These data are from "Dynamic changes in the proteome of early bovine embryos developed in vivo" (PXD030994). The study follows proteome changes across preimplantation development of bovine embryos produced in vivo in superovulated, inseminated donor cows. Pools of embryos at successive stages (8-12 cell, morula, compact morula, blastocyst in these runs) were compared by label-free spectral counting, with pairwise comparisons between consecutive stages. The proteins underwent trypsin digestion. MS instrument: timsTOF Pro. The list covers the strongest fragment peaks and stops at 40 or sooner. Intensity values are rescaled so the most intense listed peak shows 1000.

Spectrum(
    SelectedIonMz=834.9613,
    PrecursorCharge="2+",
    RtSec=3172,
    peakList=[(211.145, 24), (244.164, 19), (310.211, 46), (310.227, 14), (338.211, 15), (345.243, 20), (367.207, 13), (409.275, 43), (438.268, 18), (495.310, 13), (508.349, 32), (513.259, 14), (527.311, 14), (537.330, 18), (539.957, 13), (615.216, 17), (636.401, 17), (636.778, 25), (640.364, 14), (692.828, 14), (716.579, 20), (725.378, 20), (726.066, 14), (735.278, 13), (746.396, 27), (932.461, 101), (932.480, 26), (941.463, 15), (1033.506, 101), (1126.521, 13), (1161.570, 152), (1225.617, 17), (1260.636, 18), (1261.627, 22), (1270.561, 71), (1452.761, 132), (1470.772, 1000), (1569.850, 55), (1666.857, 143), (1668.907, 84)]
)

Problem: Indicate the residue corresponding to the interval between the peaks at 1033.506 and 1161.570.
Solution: The step is 128.064; glutamine (Q) has residue mass 128.059 and matches it.

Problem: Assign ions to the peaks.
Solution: {"345.243": "y3", "746.396": "y7", "932.461": "y9", "1033.506": "y10", "1161.570": "y11", "1260.636": "y12", "1470.772": "y14", "1569.850": "y15", "409.275": "b4", "508.349": "b5", "636.401": "b6", "1452.761": "y14-H2O", "1668.907": "prec", "310.211": "internal-VPL", "438.268": "internal-PLVQ"}

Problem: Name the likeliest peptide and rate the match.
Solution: VVPLVQTGETDANVVK
Reliability: 0.99

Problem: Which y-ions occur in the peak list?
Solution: y3, y7, y9, y10, y11, y12, y14 and y15.

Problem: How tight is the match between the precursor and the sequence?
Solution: Error -0.8 ppm vs. calculated m/z 834.9620.

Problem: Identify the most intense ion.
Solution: The ion y14 accounts for m/z 1470.772: the last 14 residues (PLVQTGETDANVVK), charge 1+.

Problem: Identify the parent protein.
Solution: Corrinoid adenosyltransferase MMAB (MMAB, Q58D49), residues 190 to 205.